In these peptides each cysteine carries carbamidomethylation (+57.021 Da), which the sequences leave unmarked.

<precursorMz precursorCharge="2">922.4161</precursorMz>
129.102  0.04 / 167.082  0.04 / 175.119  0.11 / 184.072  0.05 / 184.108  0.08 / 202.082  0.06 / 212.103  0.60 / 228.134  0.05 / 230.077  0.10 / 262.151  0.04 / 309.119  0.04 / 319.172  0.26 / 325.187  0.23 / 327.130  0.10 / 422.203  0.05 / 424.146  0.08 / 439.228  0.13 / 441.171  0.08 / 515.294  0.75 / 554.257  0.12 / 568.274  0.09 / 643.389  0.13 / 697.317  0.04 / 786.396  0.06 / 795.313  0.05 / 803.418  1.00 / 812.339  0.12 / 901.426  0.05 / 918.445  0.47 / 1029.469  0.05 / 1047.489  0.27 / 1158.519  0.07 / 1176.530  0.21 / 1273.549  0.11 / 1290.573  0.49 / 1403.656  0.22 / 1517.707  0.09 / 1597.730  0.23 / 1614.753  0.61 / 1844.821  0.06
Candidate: NDPNLNEEN(+0.98)CKPVGSR, probability 99%
Modifications: deamidation on N9
Chemical formula: C73H118N24O30S
Calculated mass: 1842.8166 Da
Error: +0.5 ppm
Intensity explained: 94%
Bonds covered: 13 of 15
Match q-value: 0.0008
Protein's organism: Spodoptera frugiperda
Neutral mass: 1842.818 Da
Residues the ladder does not order: N1-D2, P12-V13
Ions assigned: 175.12 [y1]; 262.15 [y2]; 319.17 [y3]; 515.29 [y5]; 643.39 [y6]; 803.42 [y7]; 918.45 [y8]; 1047.49 [y9]; 1176.53 [y10]; 1290.57 [y11]; 1403.66 [y12]; 1517.71 [y13]; 1614.75 [y14]; 230.08 [b2]; 327.13 [b3]; 441.17 [b4]; 554.26 [b5]; 786.40 [y7-NH3]; 901.43 [y8-NH3]; 1029.47 [y9-H2O]; 1158.52 [y10-H2O]; 1273.55 [y11-NH3]; 1597.73 [y14-NH3]; 309.12 [b3-H2O]; 424.15 [b4-NH3]; 202.08 [a2]; 184.11 [PN-CO internal]; 212.10 [PN internal]; 228.13 [NL internal]; 325.19 [PNL internal]; 439.23 [PNLN internal]; 568.27 [PNLNE internal]; 697.32 [PNLNEE internal]

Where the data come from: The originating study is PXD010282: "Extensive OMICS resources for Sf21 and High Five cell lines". The study covers Spodoptera frugiperda and Trichoplusia ni. Experimental condition: strain: Sf21; material: cells; extract: tryptic peptides, high pH reversed-phase prefractionated; method: MaxQuant Andromeda peak list, HCD FTMS. Cleaved with trypsin. The peak lists were processed by MaxQuant, which moves fragments of known charge to their 1+ m/z.